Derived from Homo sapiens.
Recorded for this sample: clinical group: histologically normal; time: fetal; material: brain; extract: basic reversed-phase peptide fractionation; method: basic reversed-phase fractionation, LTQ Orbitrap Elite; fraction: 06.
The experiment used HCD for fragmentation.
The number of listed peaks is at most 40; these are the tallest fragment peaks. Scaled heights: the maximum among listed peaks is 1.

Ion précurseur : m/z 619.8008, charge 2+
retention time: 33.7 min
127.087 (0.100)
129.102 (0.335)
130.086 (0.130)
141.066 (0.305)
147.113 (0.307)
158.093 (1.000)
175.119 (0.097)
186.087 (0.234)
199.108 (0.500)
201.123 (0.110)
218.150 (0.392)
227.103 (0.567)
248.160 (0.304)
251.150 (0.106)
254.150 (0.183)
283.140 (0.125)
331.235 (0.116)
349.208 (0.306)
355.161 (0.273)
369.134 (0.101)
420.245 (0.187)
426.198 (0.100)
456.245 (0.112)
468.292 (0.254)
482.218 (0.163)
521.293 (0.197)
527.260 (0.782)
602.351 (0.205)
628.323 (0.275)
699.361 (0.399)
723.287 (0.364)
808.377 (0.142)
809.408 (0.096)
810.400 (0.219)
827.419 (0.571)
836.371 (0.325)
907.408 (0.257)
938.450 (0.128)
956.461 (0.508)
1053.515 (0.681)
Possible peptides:
1) NAPEQAC[Carbamidomethyl]HLAK (99%)
PTMs: carbamidomethylation on C7 | Monoisotopic mass: 1237.5874 Da | Precursor error: -0.2 ppm | Matched intensity: 76% | Cleavages seen: 9 of 10 | Protein: 14-3-3 protein gamma (YWHAG, P61981) | Residues: 188-198 | Protein's organism: Homo sapiens | Observed mass: 1237.587 Da | Residues whose order the peaks leave open: N1-A2
Annotation:
127.087 (0.100) [?]
129.102 (0.335) [y1-H2O]
130.086 (0.130) [y1-NH3]
141.066 (0.305) [?]
147.113 (0.307) [y1]
158.093 (1.000) [a2]
175.119 (0.097) [?]
186.087 (0.234) [b2]
199.108 (0.500) [PE-CO internal]
201.123 (0.110) [y2-NH3]
218.150 (0.392) [y2]
227.103 (0.567) [PE internal]
248.160 (0.304) [?]
251.150 (0.106) [HL internal]
254.150 (0.183) [?]
283.140 (0.125) [b3]
331.235 (0.116) [y3]
349.208 (0.306) [?]
355.161 (0.273) [PEQ internal]
369.134 (0.101) [AC[Carbamidomethyl]H internal]
420.245 (0.187) [?]
426.198 (0.100) [APEQ internal]
456.245 (0.112) [?]
468.292 (0.254) [y4]
482.218 (0.163) [AC[Carbamidomethyl]HL internal]
521.293 (0.197) [?]
527.260 (0.782) [y9 2+]
602.351 (0.205) [?]
628.323 (0.275) [y5]
699.361 (0.399) [y6]
723.287 (0.364) [PEQAC[Carbamidomethyl]H internal]
808.377 (0.142) [?]
809.408 (0.096) [?]
810.400 (0.219) [y7-NH3]
827.419 (0.571) [y7]
836.371 (0.325) [?]
907.408 (0.257) [?]
938.450 (0.128) [y8-H2O]
956.461 (0.508) [y8]
1053.515 (0.681) [y9]